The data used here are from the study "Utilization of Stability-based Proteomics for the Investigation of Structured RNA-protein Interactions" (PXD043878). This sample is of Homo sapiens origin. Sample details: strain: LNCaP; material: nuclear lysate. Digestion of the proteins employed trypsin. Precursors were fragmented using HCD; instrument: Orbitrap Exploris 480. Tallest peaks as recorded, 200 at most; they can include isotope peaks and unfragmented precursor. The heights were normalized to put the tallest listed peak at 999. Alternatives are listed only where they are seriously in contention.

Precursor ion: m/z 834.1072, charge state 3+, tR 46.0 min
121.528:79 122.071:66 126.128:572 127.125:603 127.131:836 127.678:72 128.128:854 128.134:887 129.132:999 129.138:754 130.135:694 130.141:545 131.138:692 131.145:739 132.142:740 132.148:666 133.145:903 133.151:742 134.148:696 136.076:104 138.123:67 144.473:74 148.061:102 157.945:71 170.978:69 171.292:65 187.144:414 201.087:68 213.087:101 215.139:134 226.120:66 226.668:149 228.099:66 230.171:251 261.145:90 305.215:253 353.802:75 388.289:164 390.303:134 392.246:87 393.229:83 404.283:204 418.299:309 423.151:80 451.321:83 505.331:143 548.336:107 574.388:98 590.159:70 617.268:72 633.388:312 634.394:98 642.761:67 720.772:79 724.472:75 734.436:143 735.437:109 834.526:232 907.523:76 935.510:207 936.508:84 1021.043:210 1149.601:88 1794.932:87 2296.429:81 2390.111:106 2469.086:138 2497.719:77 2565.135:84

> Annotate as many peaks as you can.
148.061 y1 +E, 261.145 y2 +I, 418.299 b1 +(tmtpro)-L, 505.331 b2 +S, 633.388 b3 +Q, 734.436 b4 +T, 935.510 b6 +SN, 1149.601 b8 +VD, 390.303 a1, 907.523 a6, 305.215 intact tag, 126.128 reporter ion, 127.125 reporter ion, 127.131 reporter ion, 128.128 reporter ion, 128.134 reporter ion, 129.132 reporter ion, 129.138 reporter ion, 130.135 reporter ion, 130.141 reporter ion, 131.138 reporter ion, 131.145 reporter ion, 132.142 reporter ion, 132.148 reporter ion, 133.145 reporter ion, 133.151 reporter ion, 134.148 reporter ion, 634.394 b3 iso1, 735.437 b4 iso1, 936.508 b6 iso1

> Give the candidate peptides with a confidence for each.
1. (tmtpro)-LSQTSNVDK(tmtpro)EEEAVTIE: 99%

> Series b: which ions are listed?
b1, b2, b3, b4, b6 and b8.